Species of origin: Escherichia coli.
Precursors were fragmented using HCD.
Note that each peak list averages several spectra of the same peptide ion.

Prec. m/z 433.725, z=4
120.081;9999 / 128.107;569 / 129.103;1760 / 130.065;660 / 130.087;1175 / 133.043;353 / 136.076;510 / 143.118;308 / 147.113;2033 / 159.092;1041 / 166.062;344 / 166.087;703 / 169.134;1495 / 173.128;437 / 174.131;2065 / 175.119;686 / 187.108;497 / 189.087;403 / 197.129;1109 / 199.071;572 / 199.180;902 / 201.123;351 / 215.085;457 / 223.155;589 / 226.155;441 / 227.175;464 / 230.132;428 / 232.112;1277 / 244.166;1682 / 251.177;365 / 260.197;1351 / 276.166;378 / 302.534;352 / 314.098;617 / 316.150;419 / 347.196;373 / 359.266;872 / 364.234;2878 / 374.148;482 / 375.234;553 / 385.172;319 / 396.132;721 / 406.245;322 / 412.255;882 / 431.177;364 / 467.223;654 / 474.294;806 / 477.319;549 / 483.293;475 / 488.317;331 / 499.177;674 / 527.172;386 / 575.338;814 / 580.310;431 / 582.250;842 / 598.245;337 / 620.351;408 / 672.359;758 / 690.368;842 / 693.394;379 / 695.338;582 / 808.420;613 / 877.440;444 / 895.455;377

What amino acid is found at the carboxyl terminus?
Lysine, symbol K.

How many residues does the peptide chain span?
15 residues long.

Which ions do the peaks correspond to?
120.08 [imm F], 364.23 [b3], 147.11 [y1], 129.10 [y1-H2O], 260.20 [y2], 130.09 [y1-NH3], 199.18 [a2], 359.27 [y3], 690.37 [y6], 575.34 [y5], 474.29 [y4], 672.36 [y6-H2O], 467.22 [HLTD internal], 808.42 [b7], 477.32 [b4], 227.18 [b2], 877.44 [b8-H2O], 316.15 [TDV internal], 693.39 [b6], 895.46 [b8], 347.20 [b6^2+], 431.18 [DTDV internal]

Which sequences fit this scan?
IIHLTDDSFDTDVLK (99%)